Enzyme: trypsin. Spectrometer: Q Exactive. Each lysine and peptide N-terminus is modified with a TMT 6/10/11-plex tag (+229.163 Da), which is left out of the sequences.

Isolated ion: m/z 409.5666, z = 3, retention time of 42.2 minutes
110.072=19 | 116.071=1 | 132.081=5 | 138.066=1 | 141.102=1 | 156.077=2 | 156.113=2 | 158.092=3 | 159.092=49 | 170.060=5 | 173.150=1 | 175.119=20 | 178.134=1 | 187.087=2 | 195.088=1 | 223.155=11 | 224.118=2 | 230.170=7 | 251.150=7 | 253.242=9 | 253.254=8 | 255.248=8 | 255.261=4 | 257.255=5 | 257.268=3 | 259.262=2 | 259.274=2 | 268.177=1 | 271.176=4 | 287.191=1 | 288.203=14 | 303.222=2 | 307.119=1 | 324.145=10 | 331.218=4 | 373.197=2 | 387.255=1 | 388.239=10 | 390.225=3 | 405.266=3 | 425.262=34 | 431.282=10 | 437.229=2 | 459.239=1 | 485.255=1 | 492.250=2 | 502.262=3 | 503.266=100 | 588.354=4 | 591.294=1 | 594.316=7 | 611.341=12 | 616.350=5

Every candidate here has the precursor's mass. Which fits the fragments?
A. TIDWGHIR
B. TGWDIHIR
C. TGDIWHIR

C, peptide TGDIWHIR. For the b and y ions, the match counts are 4 for A, 5 for B and 8 for C.

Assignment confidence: near certain, 99%
Assigned peaks: [(175.119, "y1"), (288.203, "y2"), (425.262, "y3"), (611.341, "y4"), (331.218, "b1"), (388.239, "b2"), (503.266, "b3"), (616.350, "b4"), (158.092, "y1-NH3"), (271.176, "y2-NH3"), (594.316, "y4-NH3"), (485.255, "b3-H2O"), (303.222, "a1"), (588.354, "a4"), (223.155, "internal HI-CO"), (251.150, "internal HI"), (324.145, "internal WH"), (437.229, "internal IWH"), (110.072, "imm H"), (159.092, "imm W"), (230.170, "intact tag")]